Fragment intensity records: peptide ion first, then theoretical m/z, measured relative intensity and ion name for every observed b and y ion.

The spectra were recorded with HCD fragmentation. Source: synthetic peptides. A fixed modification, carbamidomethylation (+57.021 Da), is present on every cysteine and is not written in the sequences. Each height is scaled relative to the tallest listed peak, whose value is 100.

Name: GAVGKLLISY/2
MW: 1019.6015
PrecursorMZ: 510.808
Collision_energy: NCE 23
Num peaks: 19
129.066 7 b2
182.081 53 y1
228.134 11 b3
269.113 100 y2
285.156 2 b4
376.755 2 b8^2
382.197 11 y3
413.251 2 b5
420.271 7 b9^2
446.779 36 y8^2
495.281 2 y4
526.335 4 b6
608.365 1 y5
639.419 23 b7
736.460 3 y6
752.503 59 b8
793.482 32 y7
839.535 23 b9
892.550 10 y8

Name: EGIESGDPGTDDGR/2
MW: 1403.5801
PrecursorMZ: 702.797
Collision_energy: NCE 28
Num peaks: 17
187.071 12 b2
232.140 9 y2
300.155 8 b3
347.167 6 y3
359.162 7 y7^2
429.198 5 b4
462.194 3 y4
516.230 2 b5
553.223 2 y11^2
563.242 2 y5
620.263 4 y6
688.278 5 b7
717.316 100 y7
832.343 6 y8
889.365 16 y9
976.397 31 y10
1105.439 21 y11

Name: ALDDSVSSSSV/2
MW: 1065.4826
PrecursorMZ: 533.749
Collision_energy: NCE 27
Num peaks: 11
118.086 65 y1
185.128 56 b2
205.118 100 y2
292.150 25 y3
300.155 22 b3
379.182 12 y4
415.182 18 b4
466.214 37 y5
502.214 26 b5
601.283 25 b6
688.315 15 b7

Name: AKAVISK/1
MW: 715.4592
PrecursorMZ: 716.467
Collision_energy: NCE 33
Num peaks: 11
147.113 20 y1
200.139 51 b2
234.145 50 y2
271.176 38 b3
347.229 79 y3
370.245 100 b4
446.297 45 y4
483.329 76 b5
517.334 48 y5
570.361 24 b6
645.429 7 y6

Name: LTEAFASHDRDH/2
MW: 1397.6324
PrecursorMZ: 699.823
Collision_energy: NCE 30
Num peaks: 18
156.077 29 y1
215.139 29 b2
344.182 28 b3
415.219 34 b4
427.205 15 y3
492.718 14 y8^2
528.236 35 y9^2
542.232 22 y4
592.758 50 y10^2
622.289 25 b11^2
643.281 63 y11^2
679.291 42 y5
766.323 77 y6
837.360 100 y7
984.428 56 y8
1055.465 34 y9
1184.508 29 y10
1243.570 27 b11

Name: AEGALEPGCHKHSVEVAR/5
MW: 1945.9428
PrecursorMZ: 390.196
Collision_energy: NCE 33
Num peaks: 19
175.119 59 y1
201.087 41 b2
246.156 18 y2
258.108 100 b3
329.146 43 b4
345.224 31 y3
399.217 21 y7^2
427.216 9 y11^3
442.230 12 b5
459.567 28 y12^3
463.264 3 y8^2
474.267 47 y4
531.794 13 y9^2
573.336 34 y5
611.809 3 y10^2
640.320 26 y11^2
660.367 75 y6
797.426 53 y7
925.521 18 y8

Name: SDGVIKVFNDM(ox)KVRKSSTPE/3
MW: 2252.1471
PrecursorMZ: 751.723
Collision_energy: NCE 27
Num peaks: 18
148.060 3 y1
203.066 7 b2
245.113 100 y2
260.088 17 b3
346.161 7 y3
359.156 27 b4
472.240 7 b5
589.814 20 y10^2
699.404 7 b7
777.883 13 y13^2
827.417 20 y14^2
891.464 30 y15^2
903.489 3 y8
948.006 30 y16^2
954.504 3 b17^2
1005.028 30 b18^2
1026.051 3 y18^2
1075.542 7 b10

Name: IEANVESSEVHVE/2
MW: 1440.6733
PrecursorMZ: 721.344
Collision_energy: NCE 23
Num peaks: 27
148.060 1 y1
243.134 90 b2
247.129 5 y2
314.171 30 b3
384.188 24 y3
428.214 27 b4
483.256 12 y4
507.741 3 y9^2
527.282 43 b5
564.762 2 y10^2
598.283 7 b11^2
600.281 19 y11^2
612.299 9 y5
647.817 13 b12^2
656.325 12 b6
664.802 10 y12^2
699.331 21 y6
743.357 5 b7
786.363 47 y7
915.405 100 y8
959.432 1 b9
1014.474 26 y9
1058.500 2 b10
1128.517 20 y10
1195.559 3 b11
1199.554 45 y11
1328.596 5 y12